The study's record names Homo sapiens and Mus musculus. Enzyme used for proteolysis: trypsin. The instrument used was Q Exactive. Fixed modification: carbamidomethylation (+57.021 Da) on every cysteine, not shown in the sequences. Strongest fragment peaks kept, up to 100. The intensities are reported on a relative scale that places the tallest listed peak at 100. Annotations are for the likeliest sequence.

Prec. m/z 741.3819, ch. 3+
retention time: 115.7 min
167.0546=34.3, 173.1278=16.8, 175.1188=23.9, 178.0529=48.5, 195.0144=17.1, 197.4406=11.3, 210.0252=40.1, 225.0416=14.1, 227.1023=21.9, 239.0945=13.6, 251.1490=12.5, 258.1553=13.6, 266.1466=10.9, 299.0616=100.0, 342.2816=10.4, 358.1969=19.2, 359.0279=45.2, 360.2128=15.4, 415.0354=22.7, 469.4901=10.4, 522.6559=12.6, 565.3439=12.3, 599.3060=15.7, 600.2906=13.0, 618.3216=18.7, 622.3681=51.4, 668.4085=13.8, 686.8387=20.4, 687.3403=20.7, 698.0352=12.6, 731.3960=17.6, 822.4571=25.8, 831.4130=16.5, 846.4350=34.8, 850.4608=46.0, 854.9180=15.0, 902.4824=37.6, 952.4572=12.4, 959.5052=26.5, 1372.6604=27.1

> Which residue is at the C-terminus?
R (arginine).

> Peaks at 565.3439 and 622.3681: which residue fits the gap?
Spacing 57.0242 -> glycine (G), residue mass 57.0215.

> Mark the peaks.
* 175.1188 = y1
* 266.1466 = y4²⁺
* 618.3216 = y5
* 731.3960 = y6
* 846.4350 = y7
* 959.5052 = y8
* 1372.6604 = y12
* 686.8387 = y12²⁺
* 258.1553 = b2
* 565.3439 = b5
* 622.3681 = b6
* 360.2128 = b7²⁺
* 850.4608 = b8
* 687.3403 = y12²⁺ M+1

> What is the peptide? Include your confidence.
1. RTPPLGPMPNSDIDLSNLER (confident)

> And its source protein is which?
Large ribosomal subunit protein mL38 (MRPL38, Q96DV4, Homo sapiens), residues 28 to 47.

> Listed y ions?
y1, y4, y5, y6, y7, y8 and y12.